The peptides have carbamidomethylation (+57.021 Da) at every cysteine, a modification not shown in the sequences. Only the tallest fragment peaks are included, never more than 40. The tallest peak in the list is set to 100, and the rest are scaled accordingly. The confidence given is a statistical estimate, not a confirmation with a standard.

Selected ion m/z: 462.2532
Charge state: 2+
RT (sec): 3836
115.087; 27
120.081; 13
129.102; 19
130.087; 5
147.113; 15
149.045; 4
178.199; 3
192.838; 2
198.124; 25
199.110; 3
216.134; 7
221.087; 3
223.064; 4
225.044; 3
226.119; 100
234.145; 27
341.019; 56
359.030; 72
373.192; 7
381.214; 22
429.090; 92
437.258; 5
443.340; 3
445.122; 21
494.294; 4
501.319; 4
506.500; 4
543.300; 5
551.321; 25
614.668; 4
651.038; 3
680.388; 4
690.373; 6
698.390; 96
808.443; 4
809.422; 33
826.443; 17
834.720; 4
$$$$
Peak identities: 147.113 is y_1 | 234.145 is y_2 | 381.214 is y_3 | 494.294 is y_4 | 551.321 is y_5 | 698.390 is y_6 | 826.443 is y_7 | 226.119 is b_2 | 373.192 is b_3 | 543.300 is b_5 | 129.102 is y_1-H2O | 130.087 is y_1-NH3 | 216.134 is y_2-H2O | 808.443 is y_7-H2O | 809.422 is y_7-NH3 | 198.124 is a_2 | 120.081 is F immonium
ID: PQFGLFSK
Certainty: 99%
PTMs: none
Formula: C45H66N10O11
Matched intensity: 56%
Organism: Homo sapiens
Neutral mass: 922.492 Da
Residues whose order the peaks leave open: none

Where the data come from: Species: Homo sapiens. The fragments were produced by HCD.